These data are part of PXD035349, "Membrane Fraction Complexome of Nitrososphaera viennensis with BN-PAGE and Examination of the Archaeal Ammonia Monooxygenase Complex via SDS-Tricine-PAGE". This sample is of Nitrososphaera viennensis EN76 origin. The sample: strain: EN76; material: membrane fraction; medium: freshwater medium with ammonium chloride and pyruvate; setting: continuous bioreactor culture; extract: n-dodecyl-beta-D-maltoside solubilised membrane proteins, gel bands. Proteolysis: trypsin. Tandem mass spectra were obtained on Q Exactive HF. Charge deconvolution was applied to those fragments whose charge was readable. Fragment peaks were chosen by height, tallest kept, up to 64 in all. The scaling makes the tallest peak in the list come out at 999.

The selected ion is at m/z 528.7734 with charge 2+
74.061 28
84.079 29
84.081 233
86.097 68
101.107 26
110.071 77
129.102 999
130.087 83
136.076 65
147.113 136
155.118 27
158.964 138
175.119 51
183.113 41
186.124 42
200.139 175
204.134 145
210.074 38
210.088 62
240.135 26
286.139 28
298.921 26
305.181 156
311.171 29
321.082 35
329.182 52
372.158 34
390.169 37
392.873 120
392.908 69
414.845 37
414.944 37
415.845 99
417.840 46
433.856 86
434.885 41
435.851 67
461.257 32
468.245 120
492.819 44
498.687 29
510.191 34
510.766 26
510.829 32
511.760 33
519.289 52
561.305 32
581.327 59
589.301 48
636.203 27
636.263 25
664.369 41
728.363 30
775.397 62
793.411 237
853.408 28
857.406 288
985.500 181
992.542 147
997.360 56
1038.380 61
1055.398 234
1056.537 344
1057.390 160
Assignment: AKEM(ox)IYTGK, near certain, 99%
Formula: C46H77N11O15S | Calculated mass: 1055.5321 Da | Error: +0.1 ppm | Taxon: Nitrososphaera viennensis | Observed mass: 1055.532 Da | Residues the ladder does not order: none
Annotation: 147.11 [y_1], 204.13 [y_2], 305.18 [y_3], 468.25 [y_4], 581.33 [y_5], 728.36 [y_6], 857.41 [y_7], 985.50 [y_8], 200.14 [b_2], 329.18 [b_3], 589.30 [b_5], 853.41 [b_7], 129.10 [y_1-H2O], 130.09 [y_1-NH3], 186.12 [y_2-H2O], 664.37 [y_6-CH4SO], 793.41 [y_7-CH4SO], 183.11 [b_2-NH3], 311.17 [b_3-H2O], 561.31 [a_5], 1056.54 [parent], 372.16 [internal EM(ox)I-H2O], 390.17 [internal EM(ox)I], 74.06 [immonium T], 84.08 [immonium K-NH3], 86.10 [immonium L/I], 101.11 [immonium K], 136.08 [immonium Y]